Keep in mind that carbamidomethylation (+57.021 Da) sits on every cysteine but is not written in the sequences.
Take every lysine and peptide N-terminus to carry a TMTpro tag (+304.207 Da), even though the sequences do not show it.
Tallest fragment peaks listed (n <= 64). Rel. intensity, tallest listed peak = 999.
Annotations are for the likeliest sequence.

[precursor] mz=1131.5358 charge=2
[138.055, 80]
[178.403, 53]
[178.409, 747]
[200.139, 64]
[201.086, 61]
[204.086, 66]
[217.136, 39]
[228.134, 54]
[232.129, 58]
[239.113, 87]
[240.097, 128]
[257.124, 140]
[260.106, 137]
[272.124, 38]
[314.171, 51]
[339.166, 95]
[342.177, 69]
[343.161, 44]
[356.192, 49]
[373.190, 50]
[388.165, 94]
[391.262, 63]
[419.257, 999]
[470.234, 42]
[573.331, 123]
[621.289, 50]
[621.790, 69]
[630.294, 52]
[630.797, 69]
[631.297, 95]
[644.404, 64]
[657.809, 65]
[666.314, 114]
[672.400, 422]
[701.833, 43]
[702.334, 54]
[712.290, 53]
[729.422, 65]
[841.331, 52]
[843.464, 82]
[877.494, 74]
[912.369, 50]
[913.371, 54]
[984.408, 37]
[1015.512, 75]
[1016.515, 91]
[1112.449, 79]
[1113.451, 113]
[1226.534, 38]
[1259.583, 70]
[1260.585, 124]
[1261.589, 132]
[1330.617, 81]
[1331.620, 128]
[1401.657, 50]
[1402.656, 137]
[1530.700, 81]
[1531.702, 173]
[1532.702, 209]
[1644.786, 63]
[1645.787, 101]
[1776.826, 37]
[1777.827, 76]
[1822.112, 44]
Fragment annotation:
232.129,y(2)
272.124,EAA internal
314.171,AEL internal
342.177,y(3)-H2O
343.161,y(3)-NH3
356.192,QQV internal
373.190,LMQ internal
388.165,MQQ internal
391.262,a(1)
419.257,b(1)
470.234,y(4)-H2O
573.331,b(3)
644.404,a(4)
672.400,b(4)
729.422,b(5)
843.464,b(6)
1015.512,b(8)
1016.515,b(8) iso1
1259.583,b(10)
1330.617,b(11)
1331.620,b(11) iso1
1401.657,b(12)
1530.700,b(13)
Top hit: NPGVGNGDDEAAELMQQVN (high)
Mods: only the fixed ones; Precursor error: +0.7 ppm; Explained intensity: 42%; Bond coverage: 11 of 18; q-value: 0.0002; Observed mass: 2261.057 Da; Specificity: one end was not made by the enzyme; Order taken from the database: P2-G3, G7-D8, D9-E10, L14-Q17, V18-N19

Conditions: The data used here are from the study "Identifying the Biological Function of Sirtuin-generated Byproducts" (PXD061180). This one is from Homo sapiens. Conditions of this sample: strain: HCT116; material: cell lysate; extract: soluble fraction after 48-58 °C heat gradient; multiplexed treatments: water control, O-acetyl-ADP-ribose, ADP-ribose, nicotinamide, NAD, AMP (1 mM each). Proteins were cut into peptides with trypsin. Acquired on Orbitrap Fusion Lumos with HCD.